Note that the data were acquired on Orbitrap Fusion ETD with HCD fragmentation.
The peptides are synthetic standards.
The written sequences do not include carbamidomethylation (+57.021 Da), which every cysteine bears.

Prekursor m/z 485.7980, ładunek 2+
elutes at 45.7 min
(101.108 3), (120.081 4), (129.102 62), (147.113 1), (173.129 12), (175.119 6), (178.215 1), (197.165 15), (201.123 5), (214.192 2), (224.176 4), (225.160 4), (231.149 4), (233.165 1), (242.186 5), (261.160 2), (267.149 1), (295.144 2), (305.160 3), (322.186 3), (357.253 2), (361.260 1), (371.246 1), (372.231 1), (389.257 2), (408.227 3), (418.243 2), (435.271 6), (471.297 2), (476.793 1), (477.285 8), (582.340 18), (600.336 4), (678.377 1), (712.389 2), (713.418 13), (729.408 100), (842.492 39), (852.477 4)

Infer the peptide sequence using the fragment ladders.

The precursor ion at m/z 485.7980 carries charge 2+, so its neutral mass is 969.581 Da.

y series | from C-terminus | start H2O + H+ (19.018):
y1 175.119: +156.101 = R
y2 322.186: +147.067 = F
y3 435.271: +113.085 = L/I
y4 582.340: +147.069 = F
y5 729.408: +147.068 = F
y6 842.492: +113.084 = L/I
Spacing between the final y ion and MH+: 128.10 = K

The b series goes from the N-terminus, and its starting value is a proton (1.007):
b2 242.186: +241.179 = a gap that fits K + L/I (order open)
b3 389.257: +147.071 = F

For the matched peptide, KIFFLFR, the calculated mass is 969.580 Da. Caveat: nothing in these steps tells L from I.

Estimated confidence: 99%
Identified fragments:
101.108	a1
120.081	immonium F
175.119	y1
214.192	a2
224.176	b2-H2O
225.160	b2-NH3
233.165	IF-CO internal
242.186	b2
261.160	IF internal
267.149	FF-CO internal
295.144	FF internal
305.160	y2-NH3
322.186	y2
361.260	a3
371.246	b3-H2O
372.231	b3-NH3
389.257	b3
408.227	IFF internal
418.243	y3-NH3
435.271	y3
476.793	precursor-H2O++
477.285	precursor-NH3++
582.340	y4
712.389	y5-NH3
729.408	y5
842.492	y6